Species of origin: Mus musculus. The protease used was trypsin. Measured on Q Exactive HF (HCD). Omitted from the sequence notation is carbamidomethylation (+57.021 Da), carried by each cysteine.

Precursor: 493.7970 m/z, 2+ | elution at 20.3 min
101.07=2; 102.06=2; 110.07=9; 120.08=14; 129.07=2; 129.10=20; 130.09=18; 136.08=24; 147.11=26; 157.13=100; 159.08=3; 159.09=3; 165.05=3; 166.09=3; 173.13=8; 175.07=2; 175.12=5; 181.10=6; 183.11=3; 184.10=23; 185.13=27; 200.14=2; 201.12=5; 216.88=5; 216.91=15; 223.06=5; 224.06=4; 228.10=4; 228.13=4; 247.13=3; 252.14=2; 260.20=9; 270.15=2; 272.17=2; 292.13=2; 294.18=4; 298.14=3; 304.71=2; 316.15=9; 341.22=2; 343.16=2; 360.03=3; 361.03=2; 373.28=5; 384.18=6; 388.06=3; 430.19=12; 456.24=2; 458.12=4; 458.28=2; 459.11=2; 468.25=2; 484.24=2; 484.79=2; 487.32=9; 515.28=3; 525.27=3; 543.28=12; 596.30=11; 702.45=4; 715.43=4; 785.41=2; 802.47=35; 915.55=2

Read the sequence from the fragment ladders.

For the precursor at m/z 493.7970 in charge state 2+, the neutral mass is 985.579 Da.

The y-ion series, read from the C-terminus, with a start of 19.018 (water plus a proton):
y1 147.11: +128.09 = K
y2 260.20: +113.09 = L/I
y3 373.28: +113.08 = L/I
y4 487.32: +114.04 = N
y(n) 715.43: +228.11 = possibly D + L/I, or E + V, or M + P
y(n) 802.47: +87.04 = S
y(n) 915.55: +113.08 = L/I
Subtracting the last y ion from MH+: 71.04 = A

Sequence with mass gaps: ALS[gap 228.11]NLLK. Mass does not tell L from I, so L stands for either.

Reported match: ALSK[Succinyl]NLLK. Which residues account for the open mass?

- K[Succinyl]: calculated 228.111, observed 228.11
Its calculated mass is 985.581 Da, and the precursor gives 985.579.

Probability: 0.90
Matched peaks:
* 147.11 = y1+
* 260.20 = y2+
* 373.28 = y3+
* 487.32 = y4+
* 715.43 = y5+
* 802.47 = y6+
* 915.55 = y7+
* 458.28 = y7++
* 185.13 = b2+
* 129.10 = y1-H2O+
* 130.09 = y1-NH3+
* 596.30 = b5-H2O+
* 157.13 = a2+
* 484.79 = precursor-H2O++
* 173.13 = LS-CO internal
* 183.11 = LS-H2O internal
* 200.14 = NL-CO internal
* 201.12 = LS internal
* 228.13 = NL internal
* 298.14 = SK[Succinyl]-H2O internal
* 316.15 = SK[Succinyl] internal
* 343.16 = K[Succinyl]N internal
* 430.19 = SK[Succinyl]N internal
* 456.24 = K[Succinyl]NL internal
* 543.28 = LSK[Succinyl]N internal